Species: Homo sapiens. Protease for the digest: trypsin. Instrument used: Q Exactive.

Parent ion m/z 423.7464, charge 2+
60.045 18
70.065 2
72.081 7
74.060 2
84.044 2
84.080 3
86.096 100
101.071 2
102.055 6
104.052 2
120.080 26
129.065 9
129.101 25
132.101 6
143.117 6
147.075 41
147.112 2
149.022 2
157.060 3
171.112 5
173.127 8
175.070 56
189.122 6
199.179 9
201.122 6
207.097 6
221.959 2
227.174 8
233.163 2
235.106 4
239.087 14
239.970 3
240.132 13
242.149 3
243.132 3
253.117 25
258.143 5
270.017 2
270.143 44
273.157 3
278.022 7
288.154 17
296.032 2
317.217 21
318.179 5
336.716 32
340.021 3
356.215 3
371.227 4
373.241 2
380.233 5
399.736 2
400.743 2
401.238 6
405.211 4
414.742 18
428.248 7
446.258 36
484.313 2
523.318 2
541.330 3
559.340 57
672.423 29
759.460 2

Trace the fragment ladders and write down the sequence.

With a charge of 2+, the precursor at m/z 423.7464 amounts to 845.478 Da as a neutral molecule.

Reading from the C-terminal end, the y series starts at water plus a proton (19.018):
y1 147.112: +128.094 = K
y ion 446.258: +299.146 = a gap (could be L/I + W, in either order)
y ion 559.340: +113.082 = L/I
y ion 672.423: +113.083 = L/I
y ion 759.460: +87.037 = S
Beyond the last y ion, up to the whole peptide (MH+): 87.03 = S

The b ions, taken from the N-terminus, build up from a proton (1.007):
b2 175.070: +174.063 = a mass that would fit S + S
b3 288.154: +113.084 = L/I
b4 401.238: +113.084 = L/I

These singly charged ions give only part of the sequence: SSLL[299.146]K. Any L could be I.

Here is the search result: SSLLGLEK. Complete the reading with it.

Gap 299.146 -> GLE (299.148)
Peptide mass: 845.486 Da (calculated).

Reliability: very strong
Interpreted peaks: 147.112: y_1 | 446.258: y_4 | 559.340: y_5 | 672.423: y_6 | 336.716: y_6^2 | 759.460: y_7 | 380.233: y_7^2 | 175.070: b_2 | 288.154: b_3 | 401.238: b_4 | 129.101: y_1-H2O | 258.143: y_2-H2O | 371.227: y_3-H2O | 428.248: y_4-H2O | 541.330: y_5-H2O | 157.060: b_2-H2O | 270.143: b_3-H2O | 60.045: a_1 | 147.075: a_2 | 373.241: a_4 | 414.742: prec-H2O^2 | 143.117: int. LG-CO | 171.112: int. LG | 173.127: int. SL-CO | 199.179: int. LL-CO | 201.122: int. SL | 227.174: int. LL | 243.132: int. LE | 84.044: imm E-H2O | 84.080: imm K-NH3 | 86.096: imm L/I | 102.055: imm E